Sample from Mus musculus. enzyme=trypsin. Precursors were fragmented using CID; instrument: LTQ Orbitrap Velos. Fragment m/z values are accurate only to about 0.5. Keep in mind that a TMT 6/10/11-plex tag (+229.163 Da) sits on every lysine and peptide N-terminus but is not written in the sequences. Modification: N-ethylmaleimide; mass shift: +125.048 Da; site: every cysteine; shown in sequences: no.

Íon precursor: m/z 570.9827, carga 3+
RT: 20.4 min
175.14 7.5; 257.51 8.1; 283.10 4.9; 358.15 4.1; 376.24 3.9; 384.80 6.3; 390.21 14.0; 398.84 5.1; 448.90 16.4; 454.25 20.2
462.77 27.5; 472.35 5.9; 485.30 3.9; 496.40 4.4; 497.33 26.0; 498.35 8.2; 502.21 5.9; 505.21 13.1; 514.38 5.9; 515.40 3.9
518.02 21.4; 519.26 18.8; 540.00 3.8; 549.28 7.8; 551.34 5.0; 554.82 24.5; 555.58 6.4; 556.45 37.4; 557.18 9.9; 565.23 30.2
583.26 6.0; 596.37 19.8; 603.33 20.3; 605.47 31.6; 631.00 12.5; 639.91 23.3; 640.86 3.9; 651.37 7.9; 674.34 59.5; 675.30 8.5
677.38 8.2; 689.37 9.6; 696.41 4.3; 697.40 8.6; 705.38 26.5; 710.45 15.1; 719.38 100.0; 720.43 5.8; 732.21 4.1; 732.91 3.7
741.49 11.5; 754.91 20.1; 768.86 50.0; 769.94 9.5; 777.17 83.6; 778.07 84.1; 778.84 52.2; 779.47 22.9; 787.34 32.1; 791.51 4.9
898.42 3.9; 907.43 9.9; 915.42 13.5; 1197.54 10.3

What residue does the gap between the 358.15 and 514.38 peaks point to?
The gap comes to 156.23. The residue that fits is arginine (R), residue mass 156.10.

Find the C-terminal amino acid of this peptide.
Arginine, written R.

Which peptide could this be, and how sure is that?
1. QRPGQQIATCVR: 99%

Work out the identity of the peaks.
175.14 y(1), 502.21 y(3), 603.33 y(4), 674.34 y(5), 787.34 y(6), 915.42 y(7), 1197.54 y(10), 677.38 y(11)++, 358.15 b(1), 514.38 b(2), 398.84 b(5)++, 462.77 b(6)++, 554.82 b(8)++, 605.47 b(9)++, 719.38 b(10)++, 768.86 b(11)++, 485.30 y(3)-NH3, 898.42 y(7)-NH3, 496.40 b(2)-H2O, 497.33 b(2)-NH3, 651.37 b(4)-NH3, 779.47 b(5)-NH3, 596.37 b(9)-H2O++, 710.45 b(10)-H2O++, 583.26 a(3), 454.25 b(6)-NH3++ or b(6)-H2O++, 565.23 parent-H2O+++, 498.35 b(2)-NH3 isotope, 675.30 y(5) isotope

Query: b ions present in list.
b1, b2, b5, b6, b8, b9, b10 and b11.

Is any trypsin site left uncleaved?
No missed sites.

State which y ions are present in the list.
y1, y3, y4, y5, y6, y7, y10 and y11.